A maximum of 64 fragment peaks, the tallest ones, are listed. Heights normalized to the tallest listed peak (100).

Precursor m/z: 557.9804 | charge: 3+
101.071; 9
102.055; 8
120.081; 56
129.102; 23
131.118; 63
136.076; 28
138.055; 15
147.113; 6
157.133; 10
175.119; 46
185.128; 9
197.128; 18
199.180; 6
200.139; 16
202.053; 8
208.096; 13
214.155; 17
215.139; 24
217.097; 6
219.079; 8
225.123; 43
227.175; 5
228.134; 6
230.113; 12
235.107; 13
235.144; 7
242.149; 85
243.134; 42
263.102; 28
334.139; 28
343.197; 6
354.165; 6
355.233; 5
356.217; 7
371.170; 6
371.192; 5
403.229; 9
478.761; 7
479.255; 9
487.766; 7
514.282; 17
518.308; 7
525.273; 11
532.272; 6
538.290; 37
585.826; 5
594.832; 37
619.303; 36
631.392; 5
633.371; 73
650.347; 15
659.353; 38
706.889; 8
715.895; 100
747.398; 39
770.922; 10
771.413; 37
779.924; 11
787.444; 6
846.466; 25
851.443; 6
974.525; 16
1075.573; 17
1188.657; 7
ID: IQLELTQVKSEIDR
Confidence in the match: confident
Other possibilities: none in contention
Molecular formula: C72H126N20O25
Calculated monoisotopic mass: 1670.9203 Da
Precursor error: -0.6 ppm
Matched intensity: 64%
Species: Homo sapiens
Measured neutral mass: 1670.919 Da
Peak identities: 101.071: imm. Q; 102.055: imm. E; 175.119: y1; 197.128: int LT-H2O; 200.139: int QV-CO; 214.155: a2; 215.139: int LT; 225.123: b2-NH3; 228.134: int QV; 230.113: int TQ; 242.149: b2; 243.134: int LE; 343.197: int LTQ; 355.233: b3; 356.217: int LEL; 371.192: int QLE; 403.229: y3; 478.761: y8-H2O(2+); 479.255: y8-NH3(2+); 487.766: y8(2+); 518.308: b9-H2O(2+); 532.272: y4; 538.290: y9(2+); 585.826: y10-H2O(2+); 594.832: y10(2+); 619.303: y5; 650.347: y11-H2O(2+); 659.353: y11(2+); 706.889: y12-H2O(2+); 715.895: y12(2+); 747.398: y6; 770.922: y13-H2O(2+); 771.413: y13-NH3(2+); 779.924: y13(2+); 846.466: y7; 974.525: y8; 1075.573: y9; 1188.657: y10

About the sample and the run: The sample was taken from Homo sapiens. The peptides result from digestion with trypsin. Ions fragmented via HCD.